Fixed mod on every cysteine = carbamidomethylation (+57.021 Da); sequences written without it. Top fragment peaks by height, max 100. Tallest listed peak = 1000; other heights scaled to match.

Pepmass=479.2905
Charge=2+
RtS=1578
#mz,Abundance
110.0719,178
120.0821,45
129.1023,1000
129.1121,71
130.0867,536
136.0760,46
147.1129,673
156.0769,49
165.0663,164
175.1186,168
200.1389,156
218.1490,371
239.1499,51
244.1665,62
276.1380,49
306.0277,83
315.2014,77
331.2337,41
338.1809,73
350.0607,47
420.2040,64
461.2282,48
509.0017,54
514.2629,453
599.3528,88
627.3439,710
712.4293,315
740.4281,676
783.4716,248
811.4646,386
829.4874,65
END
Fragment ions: {"129.1023": "y1-H2O", "129.1121": "imm(R)", "130.0867": "y1-NH3", "147.1129": "y1", "200.1389": "y2-H2O", "218.1490": "y2", "239.1499": "b2-NH3", "331.2337": "y3", "514.2629": "b4", "599.3528": "a5", "627.3439": "b5", "712.4293": "a6", "740.4281": "b6", "783.4716": "a7", "811.4646": "b7"}
Best hit: VREEILAK - 75%
Neutral mass: 956.566 Da

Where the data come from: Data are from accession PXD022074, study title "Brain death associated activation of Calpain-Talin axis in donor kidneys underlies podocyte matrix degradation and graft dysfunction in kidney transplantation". Species: Homo sapiens. Experimental condition: run type: fraction series; material: kidney cortex biopsy, pooled; fraction: gel slice 07. Digestion was done with trypsin. Data were collected on Q Exactive HF.